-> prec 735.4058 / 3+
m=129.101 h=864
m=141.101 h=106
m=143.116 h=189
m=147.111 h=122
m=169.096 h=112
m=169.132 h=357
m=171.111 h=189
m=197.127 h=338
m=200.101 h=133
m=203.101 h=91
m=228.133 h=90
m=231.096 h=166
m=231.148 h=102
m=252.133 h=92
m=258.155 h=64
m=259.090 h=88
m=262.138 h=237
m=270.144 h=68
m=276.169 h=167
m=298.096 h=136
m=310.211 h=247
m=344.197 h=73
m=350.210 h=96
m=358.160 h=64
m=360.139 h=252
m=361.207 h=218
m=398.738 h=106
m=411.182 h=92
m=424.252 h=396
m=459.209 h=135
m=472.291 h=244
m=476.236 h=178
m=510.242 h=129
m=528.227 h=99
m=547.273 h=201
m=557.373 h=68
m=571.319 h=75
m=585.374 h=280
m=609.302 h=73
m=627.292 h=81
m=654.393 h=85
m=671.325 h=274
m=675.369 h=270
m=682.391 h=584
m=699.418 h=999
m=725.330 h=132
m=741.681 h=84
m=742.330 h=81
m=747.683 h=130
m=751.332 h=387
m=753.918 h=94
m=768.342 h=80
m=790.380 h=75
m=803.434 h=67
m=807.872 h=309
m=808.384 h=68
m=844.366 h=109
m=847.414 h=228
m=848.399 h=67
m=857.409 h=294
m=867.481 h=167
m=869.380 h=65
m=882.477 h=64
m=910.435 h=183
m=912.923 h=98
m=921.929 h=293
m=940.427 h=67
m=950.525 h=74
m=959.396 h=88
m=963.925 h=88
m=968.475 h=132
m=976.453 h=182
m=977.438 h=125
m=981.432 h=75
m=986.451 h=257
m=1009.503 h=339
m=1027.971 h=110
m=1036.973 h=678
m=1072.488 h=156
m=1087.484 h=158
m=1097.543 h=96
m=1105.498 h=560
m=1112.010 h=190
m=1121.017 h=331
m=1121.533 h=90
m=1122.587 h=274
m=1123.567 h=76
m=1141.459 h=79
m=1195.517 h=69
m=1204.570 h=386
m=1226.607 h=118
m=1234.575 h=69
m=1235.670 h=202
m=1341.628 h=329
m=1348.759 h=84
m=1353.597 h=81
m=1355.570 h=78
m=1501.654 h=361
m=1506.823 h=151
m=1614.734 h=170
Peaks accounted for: {"910.435": "y7", "1009.503": "y8", "1122.587": "y9", "1235.670": "y10", "1348.759": "y11", "1506.823": "y13", "753.918": "y13^2+", "882.477": "y16^2+", "171.111": "b2", "143.116": "a2"}
Proposed sequence: AVAQAGTVGTLLIVK[Carbamidomethyl]NYTGDR
Probability correct: 0.40
Also possible: another sequence or form (0.60)
Observed mass: 2203.196 Da

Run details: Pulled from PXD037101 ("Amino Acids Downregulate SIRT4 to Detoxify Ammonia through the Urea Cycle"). organism=Mus musculus. The study asks how amino acids regulate ammonia removal and shows that SIRT4 removes lysine carbamylation from ornithine transcarbamylase (OTC K307) to inactivate it. These two runs are carbamyl-lysine-enriched peptide analyses of mouse liver, used to screen for carbamylated proteins. The sample: material: liver; extract: carbamyl-lysine peptide immunoenrichment. The protease used was trypsin. Which instrument and fragmentation? Orbitrap Fusion Lumos and HCD.